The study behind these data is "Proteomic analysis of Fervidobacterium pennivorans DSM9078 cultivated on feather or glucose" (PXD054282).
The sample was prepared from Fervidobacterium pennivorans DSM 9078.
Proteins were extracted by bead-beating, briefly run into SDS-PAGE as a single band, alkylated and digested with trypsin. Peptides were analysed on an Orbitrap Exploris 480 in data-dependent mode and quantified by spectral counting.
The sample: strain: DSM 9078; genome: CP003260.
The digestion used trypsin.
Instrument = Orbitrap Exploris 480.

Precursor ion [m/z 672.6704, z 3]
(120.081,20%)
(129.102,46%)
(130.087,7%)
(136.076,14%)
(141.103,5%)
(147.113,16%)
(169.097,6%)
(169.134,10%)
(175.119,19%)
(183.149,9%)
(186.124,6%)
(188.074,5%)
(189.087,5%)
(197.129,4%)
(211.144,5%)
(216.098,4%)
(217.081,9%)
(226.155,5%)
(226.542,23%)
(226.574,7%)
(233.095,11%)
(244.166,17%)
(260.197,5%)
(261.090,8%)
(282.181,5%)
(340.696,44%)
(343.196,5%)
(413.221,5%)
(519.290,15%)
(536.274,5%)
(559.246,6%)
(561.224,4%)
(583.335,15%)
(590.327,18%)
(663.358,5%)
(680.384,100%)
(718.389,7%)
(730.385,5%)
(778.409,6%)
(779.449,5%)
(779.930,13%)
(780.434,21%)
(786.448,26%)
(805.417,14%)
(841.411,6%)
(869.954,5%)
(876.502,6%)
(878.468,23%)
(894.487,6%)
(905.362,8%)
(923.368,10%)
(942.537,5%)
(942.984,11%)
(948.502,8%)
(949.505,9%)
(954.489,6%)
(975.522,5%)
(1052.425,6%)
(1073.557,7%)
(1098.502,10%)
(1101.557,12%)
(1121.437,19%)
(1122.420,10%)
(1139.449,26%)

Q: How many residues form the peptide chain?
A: Peptide length = 18 residues.

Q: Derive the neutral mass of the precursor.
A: 2014.989 Da = 3 × (m/z − 1.00728).

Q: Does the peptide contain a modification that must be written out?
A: No.

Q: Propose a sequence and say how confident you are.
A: MESINRYFGISQAGSTVR (0.99)

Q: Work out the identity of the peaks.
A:
- y16++, 878.47
- imm. F, 120.08
- y1+, 175.12
- y6+, 590.33
- y5+, 519.29
- imm. Y, 136.08
- y8+, 805.42
- a2+, 233.10
- y17++, 942.98
- b9+, 1098.50
- b2+, 261.09
- y7+, 718.39
- y14++, 778.41
- y10+, 975.52
- y16-NH3++, 869.95
- internal-AGS, 216.10

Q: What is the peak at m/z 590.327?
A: What appears at m/z 590.327 is y6+, namely the last 6 residues (AGSTVR), charge 1+.